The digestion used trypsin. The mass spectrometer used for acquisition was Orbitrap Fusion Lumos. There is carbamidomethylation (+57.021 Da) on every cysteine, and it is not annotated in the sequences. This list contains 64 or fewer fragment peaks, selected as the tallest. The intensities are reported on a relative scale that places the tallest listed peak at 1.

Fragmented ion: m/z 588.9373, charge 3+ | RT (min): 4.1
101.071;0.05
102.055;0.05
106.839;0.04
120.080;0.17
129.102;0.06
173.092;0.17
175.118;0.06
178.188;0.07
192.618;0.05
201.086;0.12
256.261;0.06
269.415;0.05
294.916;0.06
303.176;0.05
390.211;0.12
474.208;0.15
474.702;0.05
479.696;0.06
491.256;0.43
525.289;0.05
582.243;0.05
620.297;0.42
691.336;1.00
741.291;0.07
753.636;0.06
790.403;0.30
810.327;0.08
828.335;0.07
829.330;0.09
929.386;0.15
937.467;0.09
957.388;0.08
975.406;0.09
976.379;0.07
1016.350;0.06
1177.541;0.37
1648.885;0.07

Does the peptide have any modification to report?
Affirmative: oxidation on M4.

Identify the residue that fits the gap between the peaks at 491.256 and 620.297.
The match is glutamate (E): gap 129.041, residue mass 129.043.

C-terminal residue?
Arginine, written R.

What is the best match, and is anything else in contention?
AEQM[Oxidation]HQSFVAETSQR
Chance of being right: 99%

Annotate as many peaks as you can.
175.118 (y1 +R) | 303.176 (y2 +Q) | 390.211 (y3 +S) | 491.256 (y4 +T) | 620.297 (y5 +E) | 691.336 (y6 +A) | 790.403 (y7 +V) | 937.467 (y8 +F) | 201.086 (b2 +AE) | 741.291 (b6) | 828.335 (b7 +S) | 975.406 (b8 +F) | 810.327 (b7-H2O) | 957.388 (b8-H2O) | 173.092 (a2) | 101.071 (Q immonium) | 102.055 (E immonium) | 120.080 (F immonium)

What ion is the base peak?
m/z 691.336 = y6; the last 6 residues (AETSQR), charge 1+.

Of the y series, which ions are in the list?
y1, y2, y3, y4, y5, y6, y7 and y8.

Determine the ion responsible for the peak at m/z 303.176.
m/z 303.176 is labelled y2, which refers to the last 2 residues (QR), charge 1+.